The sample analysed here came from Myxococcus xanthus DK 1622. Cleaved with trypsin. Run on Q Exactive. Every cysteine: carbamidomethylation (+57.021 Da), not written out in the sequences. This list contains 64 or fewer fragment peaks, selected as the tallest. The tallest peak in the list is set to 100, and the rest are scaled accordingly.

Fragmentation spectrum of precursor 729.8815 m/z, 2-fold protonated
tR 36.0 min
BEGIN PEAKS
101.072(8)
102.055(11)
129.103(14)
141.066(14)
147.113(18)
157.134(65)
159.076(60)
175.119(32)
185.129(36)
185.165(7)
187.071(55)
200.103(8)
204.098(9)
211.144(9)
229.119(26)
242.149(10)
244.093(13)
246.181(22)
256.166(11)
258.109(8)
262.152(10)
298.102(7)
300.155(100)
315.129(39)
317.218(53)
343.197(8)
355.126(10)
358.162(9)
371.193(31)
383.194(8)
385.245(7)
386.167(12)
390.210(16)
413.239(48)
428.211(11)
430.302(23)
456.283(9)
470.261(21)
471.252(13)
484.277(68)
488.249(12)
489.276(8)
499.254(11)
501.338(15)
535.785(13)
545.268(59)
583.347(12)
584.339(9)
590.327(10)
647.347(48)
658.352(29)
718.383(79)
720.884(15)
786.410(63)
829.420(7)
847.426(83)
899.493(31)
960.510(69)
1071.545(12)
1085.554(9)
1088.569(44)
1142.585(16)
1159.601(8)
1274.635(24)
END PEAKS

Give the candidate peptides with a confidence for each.
ALDAQLEAGTVQSR [very strong]

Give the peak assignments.
101.07,imm. Q
102.06,imm. E
141.07,int GT-H2O
157.13,a2
159.08,int GT
175.12,y1
185.13,b2
187.07,int DA
200.10,int AQ
229.12,int LD
242.15,int QL
258.11,int EAG
262.15,y2
300.16,b3
315.13,int DAQ
343.20,a4
371.19,b4
390.21,y3
428.21,int LDAQ
471.25,a5
489.28,y4
499.25,b5
535.79,y10-H2O++
590.33,y5
647.35,y6
718.38,y7
829.42,y8-H2O
847.43,y8
960.51,y9
1071.55,y10-NH3
1088.57,y10
1142.59,y11-NH3
1159.60,y11
1274.64,y12

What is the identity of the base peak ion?
Ion: b3. m/z: 300.155. Corresponds to the first 3 residues (ALD), charge 1+.

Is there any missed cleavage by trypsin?
None were missed.

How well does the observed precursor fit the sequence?
The calculated value is m/z 729.8810, and the resulting error is +0.7 ppm.